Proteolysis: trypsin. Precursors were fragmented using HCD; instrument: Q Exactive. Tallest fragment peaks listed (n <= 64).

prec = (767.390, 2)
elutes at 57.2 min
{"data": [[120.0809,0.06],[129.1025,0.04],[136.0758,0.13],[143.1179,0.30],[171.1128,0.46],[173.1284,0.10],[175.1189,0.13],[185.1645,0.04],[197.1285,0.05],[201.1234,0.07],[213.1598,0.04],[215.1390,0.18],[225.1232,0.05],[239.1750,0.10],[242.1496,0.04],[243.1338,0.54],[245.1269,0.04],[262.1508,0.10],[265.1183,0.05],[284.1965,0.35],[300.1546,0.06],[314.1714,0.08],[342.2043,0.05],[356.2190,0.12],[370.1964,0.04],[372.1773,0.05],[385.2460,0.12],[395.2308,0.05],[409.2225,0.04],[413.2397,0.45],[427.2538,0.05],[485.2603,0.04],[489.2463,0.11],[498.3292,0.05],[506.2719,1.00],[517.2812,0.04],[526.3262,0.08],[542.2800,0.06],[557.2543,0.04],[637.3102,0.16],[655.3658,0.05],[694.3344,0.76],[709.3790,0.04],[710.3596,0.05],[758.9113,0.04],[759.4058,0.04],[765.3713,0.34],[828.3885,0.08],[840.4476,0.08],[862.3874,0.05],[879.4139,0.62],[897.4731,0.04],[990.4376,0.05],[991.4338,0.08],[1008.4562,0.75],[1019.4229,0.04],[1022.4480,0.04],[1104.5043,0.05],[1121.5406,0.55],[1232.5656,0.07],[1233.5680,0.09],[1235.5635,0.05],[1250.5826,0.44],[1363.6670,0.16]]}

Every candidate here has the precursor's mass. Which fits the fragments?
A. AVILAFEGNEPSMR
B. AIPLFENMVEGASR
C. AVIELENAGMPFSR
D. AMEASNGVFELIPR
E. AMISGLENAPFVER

C: AVIELENAGMPFSR. Matched b and y ion counts: 5 for A, 2 for B, 19 for C, 1 for D and 1 for E.

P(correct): 99%
Identified fragments: F immonium (120.0809) | a2 (143.1179) | b2 (171.1128) | y1 (175.1189) | int(VI-CO) (185.1645) | int(VI) (213.1598) | int(IE-CO) (215.1390) | int(IE-H2O) (225.1232) | int(IE) (243.1338) | y2-NH3 (245.1269) | y2 (262.1508) | b3 (284.1965) | int(VIE) (342.2043) | int(IEL) (356.2190) | int(ELE) (372.1773) | a4 (385.2460) | b4-H2O (395.2308) | y3 (409.2225) | b4 (413.2397) | int(IELE) (485.2603) | y4-NH3 (489.2463) | a5 (498.3292) | y4 (506.2719) | b5 (526.3262) | y5 (637.3102) | b6 (655.3658) | y6 (694.3344) | y7 (765.3713) | b8 (840.4476) | y8-NH3 (862.3874) | y8 (879.4139) | b9 (897.4731) | y9-H2O (990.4376) | y9-NH3 (991.4338) | y9 (1008.4562) | y10-NH3 (1104.5043) | y10 (1121.5406) | y11-H2O (1232.5656) | y11-NH3 (1233.5680) | y11 (1250.5826) | y12 (1363.6670)